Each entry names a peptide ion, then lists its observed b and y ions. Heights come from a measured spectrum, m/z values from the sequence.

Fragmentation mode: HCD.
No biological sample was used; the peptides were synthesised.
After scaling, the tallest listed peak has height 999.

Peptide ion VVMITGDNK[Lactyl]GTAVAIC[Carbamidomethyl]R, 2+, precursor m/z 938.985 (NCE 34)
175.119 813 y1
199.144 999 b2
330.185 711 b3
847.445 194 y8
1333.653 535 y12

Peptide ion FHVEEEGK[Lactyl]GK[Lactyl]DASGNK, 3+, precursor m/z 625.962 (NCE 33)
147.113 436 y1
261.156 86 y2
285.135 463 b2
318.177 157 y3
384.203 354 b3
396.198 103 y7^2
405.209 283 y4
424.709 44 y8^2
476.246 384 y5
513.246 171 b4
524.767 130 y9^2
591.273 700 y6
642.288 253 b5
771.331 258 b6
791.389 179 y7
828.352 116 b7
848.411 999 y8
1028.468 139 b8
1048.527 67 y9
1085.490 99 b9
1105.548 39 y10

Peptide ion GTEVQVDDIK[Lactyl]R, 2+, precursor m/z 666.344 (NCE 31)
159.076 259 b2
175.119 374 y1
288.119 632 b3
359.690 19 y5^2
375.235 149 y2
387.187 198 b4
409.224 7 y6^2
473.254 16 y7^2
488.319 277 y3
515.246 52 b5
522.788 19 y8^2
579.288 13 b10^2
603.346 310 y4
614.314 46 b6
718.373 810 y5
729.341 14 b7
817.441 999 y6
945.500 901 y7
1044.568 309 y8
1157.568 10 b10
1173.611 68 y9

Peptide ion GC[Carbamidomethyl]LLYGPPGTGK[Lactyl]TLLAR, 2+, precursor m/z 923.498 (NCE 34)
175.119 88 y1
246.156 51 y2
331.143 25 b3
359.240 33 y3
444.228 23 b4
472.324 26 y4
543.319 121 y10^2
573.372 39 y5
591.846 502 y11^2
620.356 23 y12^2
664.312 6 b6
773.488 16 y6
830.509 80 y7
931.557 41 y8
988.579 97 y9
1085.631 335 y10
1182.684 608 y11
1239.706 999 y12
1402.769 476 y13
1515.853 67 y14
1628.937 9 y15

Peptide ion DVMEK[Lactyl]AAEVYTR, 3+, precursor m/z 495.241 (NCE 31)
138.587 10 y2^2
175.119 999 y1
215.103 258 b2
220.119 75 y3^2
269.653 12 y4^2
276.167 206 y2
346.143 105 b3
439.230 865 y3
475.186 137 b4
505.269 137 y8^2
523.247 117 b9^2
538.298 489 y4
569.791 7 y9^2
667.341 517 y5
675.302 197 b5
738.378 382 y6
746.339 98 b6
809.415 250 y7
817.376 84 b7
946.419 44 b8
1009.531 83 y8
1045.487 61 b9
1138.574 27 y9

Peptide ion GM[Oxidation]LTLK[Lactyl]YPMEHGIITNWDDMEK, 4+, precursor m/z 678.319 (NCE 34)
147.113 926 y1
276.155 535 y2
407.196 748 y3
419.196 163 b4
522.223 999 y4
637.250 980 y5
823.329 733 y6
937.372 309 y7
1038.420 290 y8

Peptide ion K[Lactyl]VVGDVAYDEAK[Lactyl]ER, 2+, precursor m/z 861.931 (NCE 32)
175.119 999 y1
300.192 699 b2
304.162 32 y2
399.260 248 b3
504.278 79 y3
571.309 38 b5
575.315 54 y4
670.377 51 b6
704.357 269 y5
819.384 98 y6
982.448 282 y7
1053.485 256 y8
1152.553 157 y9
1267.580 129 y10
1324.602 635 y11
1423.670 159 y12
1522.738 62 y13

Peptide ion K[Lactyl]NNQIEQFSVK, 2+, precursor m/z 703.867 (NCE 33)
147.113 534 y1
246.181 155 y2
315.166 999 b2
333.213 432 y3
429.209 259 b3
480.282 379 y4
557.268 280 b4
608.340 267 y5
670.352 83 b5
737.383 777 y6
799.394 43 b6
850.467 651 y7
927.453 60 b7
978.525 270 y8
1074.521 97 b8
1092.568 665 y9
1206.611 389 y10

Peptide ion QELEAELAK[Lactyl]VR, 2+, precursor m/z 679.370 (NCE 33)
175.119 554 y1
258.108 364 b2
274.187 124 y2
371.193 161 b3
474.303 262 y3
500.235 34 b4
545.341 415 y4
658.425 474 y5
787.467 556 y6
858.504 999 y7
987.547 659 y8
1100.631 791 y9
1229.674 67 y10

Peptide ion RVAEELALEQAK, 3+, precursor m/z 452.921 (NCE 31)
147.113 544 y1
218.150 317 y2
293.153 31 b5^2
327.214 86 b3
330.190 91 y6^2
346.208 34 y3
385.214 75 b7^2
456.257 208 b4
475.251 250 y4
585.299 999 b5
588.335 427 y5
659.372 417 y6
698.383 142 b6
769.420 156 b7
772.456 41 y7
882.504 42 b8

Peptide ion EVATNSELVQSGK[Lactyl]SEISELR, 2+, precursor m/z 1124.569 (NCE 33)
175.119 237 y1
229.118 100 b2
288.203 167 y2
417.246 99 y3
504.278 292 y4
617.362 111 y5
731.321 93 b7
746.404 79 y6
833.436 320 y7
844.405 82 b8
1033.552 120 y8
1090.574 393 y9
1177.606 824 y10
1305.664 999 y11
1404.733 681 y12
1517.817 312 y13
1646.859 112 y14
1733.892 142 y15

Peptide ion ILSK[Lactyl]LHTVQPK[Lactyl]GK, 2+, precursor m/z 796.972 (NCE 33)
147.113 97 y1
204.134 266 y2
227.175 171 b2
314.207 50 b3
404.250 109 y3
433.261 14 b7^2
483.772 59 y8^2
501.303 999 y4
514.324 124 b4
540.314 27 y9^2
627.408 55 b5
629.362 91 y5
640.372 58 y10^2
683.888 293 y11^2
728.430 120 y6
740.430 108 y12^2
764.466 170 b6
829.478 277 y7
865.514 137 b7
964.583 144 b8
966.537 557 y8
1079.621 208 y9
1092.641 428 b9
1189.694 28 b10
1279.737 18 y10
1366.769 148 y11
1389.810 73 b11
1446.832 30 b12

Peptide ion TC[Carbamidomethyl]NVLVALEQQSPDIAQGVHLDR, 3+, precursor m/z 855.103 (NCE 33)
175.119 221 y1
262.086 495 b2
270.648 11 y4^2
290.146 79 y2
348.693 9 y6^2
376.129 302 b3
403.230 101 y3
448.241 13 y8^2
475.197 298 b4
504.783 31 y9^2
540.289 275 y4
588.281 92 b5
610.823 99 y11^2
639.357 34 y5
654.339 44 y12^2
687.349 56 b6
696.379 255 y6
718.368 18 y13^2
758.387 51 b7
782.397 20 y14^2
824.437 167 y7
846.919 57 y15^2
871.471 21 b8
895.474 406 y8
903.461 37 y16^2
938.979 107 y17^2
988.513 87 y18^2
1000.513 15 b9
1008.559 254 y9
1045.055 67 y19^2
1094.590 64 y20^2
1123.585 95 y10
1151.611 16 y21^2
1220.638 999 y11
1307.670 561 y12
1435.729 192 y13
1563.787 80 y14
1692.830 80 y15
1805.914 24 y16
1876.951 27 y17
1976.020 11 y18

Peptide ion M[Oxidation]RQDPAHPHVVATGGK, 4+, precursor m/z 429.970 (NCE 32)
131.081 162 y3^2
147.113 930 y1
181.605 41 y4^2
204.134 202 y2
261.156 264 y3
274.118 143 b4^2
289.168 80 y9^3
322.645 26 b5^2
362.203 707 y4
384.722 37 y8^2
390.884 344 y12^3
395.858 25 b10^3
426.693 140 b7^2
428.880 83 b11^3
433.241 999 y5
433.248 999 y9^2
452.559 79 b12^3
505.249 12 b14^3
524.256 33 b15^3
532.309 422 y6
543.749 950 b9^2
547.229 444 b4
593.283 485 b10^2
631.377 72 y7
642.817 146 b11^2
644.282 35 b5
678.336 67 b12^2
715.319 39 b6
768.436 143 y8
852.378 85 b7
865.489 88 y9